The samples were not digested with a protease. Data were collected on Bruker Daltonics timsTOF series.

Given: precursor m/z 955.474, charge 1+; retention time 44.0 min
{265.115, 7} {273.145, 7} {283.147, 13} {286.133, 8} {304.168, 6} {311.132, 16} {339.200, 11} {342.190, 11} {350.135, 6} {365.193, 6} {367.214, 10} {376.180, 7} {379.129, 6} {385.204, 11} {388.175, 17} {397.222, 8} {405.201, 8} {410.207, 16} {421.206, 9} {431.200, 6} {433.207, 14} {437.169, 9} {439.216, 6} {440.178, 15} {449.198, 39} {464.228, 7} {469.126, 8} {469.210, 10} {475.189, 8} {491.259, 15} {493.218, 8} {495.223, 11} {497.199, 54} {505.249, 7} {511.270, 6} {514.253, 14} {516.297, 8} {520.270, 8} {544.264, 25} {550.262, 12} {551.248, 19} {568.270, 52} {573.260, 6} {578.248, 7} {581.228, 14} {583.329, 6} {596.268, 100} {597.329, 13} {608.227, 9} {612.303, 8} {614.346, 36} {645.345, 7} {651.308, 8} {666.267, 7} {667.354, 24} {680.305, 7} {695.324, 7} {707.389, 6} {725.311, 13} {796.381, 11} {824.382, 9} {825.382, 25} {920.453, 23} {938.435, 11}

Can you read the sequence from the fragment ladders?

Neutral mass 954.467 Da (precursor m/z 955.474, 1+).

b ladder from the N-terminus, baseline proton = 1.007:
b2 311.132: +310.125 = a gap that fits F + Y (order open)
b3 440.178: +129.046 = E
b4 497.199: +57.021 = G
b5 596.268: +99.069 = V
b6 695.324: +99.056 = V
b7 824.382: +129.058 = E
Going from the last b ion to the whole peptide (MH+ minus water): 113.08 = L/I

Partial sequence: <gap 310.125>EGVVEL. I and L are not distinguished.

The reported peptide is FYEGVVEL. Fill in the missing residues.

FY accounts for the 310.125 gap (calc. 310.132).
Its calculated mass is 954.470 Da, and the precursor gives 954.467.

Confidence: near certain
Peak identities: 516.297 [y(5)+] | 645.345 [y(6)+] | 311.132 [b(2)+] | 440.178 [b(3)+] | 497.199 [b(4)+] | 596.268 [b(5)+] | 695.324 [b(6)+] | 824.382 [b(7)+] | 578.248 [b(5)-H2O+] | 283.147 [a(2)+] | 469.210 [a(4)+] | 568.270 [a(5)+] | 796.381 [a(7)+] | 938.435 [precursor-NH3+] | 286.133 [internal-EGV] | 350.135 [internal-YEG] | 385.204 [internal-EGVV] | 449.198 [internal-YEGV]